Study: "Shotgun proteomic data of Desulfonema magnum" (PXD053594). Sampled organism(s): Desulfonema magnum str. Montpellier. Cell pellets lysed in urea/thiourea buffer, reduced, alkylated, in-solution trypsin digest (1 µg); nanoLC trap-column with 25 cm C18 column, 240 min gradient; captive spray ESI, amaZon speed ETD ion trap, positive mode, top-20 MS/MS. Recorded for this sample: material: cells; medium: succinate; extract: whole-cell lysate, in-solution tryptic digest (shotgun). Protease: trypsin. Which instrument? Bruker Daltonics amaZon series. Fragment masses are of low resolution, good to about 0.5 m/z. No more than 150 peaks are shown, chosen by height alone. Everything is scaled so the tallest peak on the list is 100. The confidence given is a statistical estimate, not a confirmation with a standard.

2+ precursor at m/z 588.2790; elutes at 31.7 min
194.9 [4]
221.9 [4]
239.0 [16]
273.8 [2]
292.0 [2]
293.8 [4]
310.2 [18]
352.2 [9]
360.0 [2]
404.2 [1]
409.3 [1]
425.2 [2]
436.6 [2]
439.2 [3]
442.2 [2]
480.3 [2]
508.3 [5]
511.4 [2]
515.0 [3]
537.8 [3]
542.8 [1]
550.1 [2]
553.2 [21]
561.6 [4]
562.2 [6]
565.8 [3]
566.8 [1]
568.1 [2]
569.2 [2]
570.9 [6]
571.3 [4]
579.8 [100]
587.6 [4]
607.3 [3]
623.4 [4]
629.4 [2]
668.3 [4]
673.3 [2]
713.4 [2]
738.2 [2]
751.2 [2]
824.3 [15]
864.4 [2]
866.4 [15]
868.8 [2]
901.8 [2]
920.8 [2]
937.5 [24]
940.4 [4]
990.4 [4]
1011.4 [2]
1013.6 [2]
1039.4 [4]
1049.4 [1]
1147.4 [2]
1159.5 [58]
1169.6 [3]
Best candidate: THIGVDQDYK (prob. 0.99)
Calculated monoisotopic mass: 1174.5619 Da; Precursor mass error: -15.6 ppm; Explained intensity: 59%; Precursor neutral mass: 1174.543 Da; Order not shown by the fragments: G4-V5, Y9-K10
Explained peaks:
310.2 → y2
425.2 → y3
553.2 → y4
668.3 → y5
824.3 → y7
937.5 → y8
537.8 → y9++
239.0 → b2
352.2 → b3
508.3 → b5
623.4 → b6
866.4 → b8
1011.4 → b9-H2O
579.8 → parent-H2O++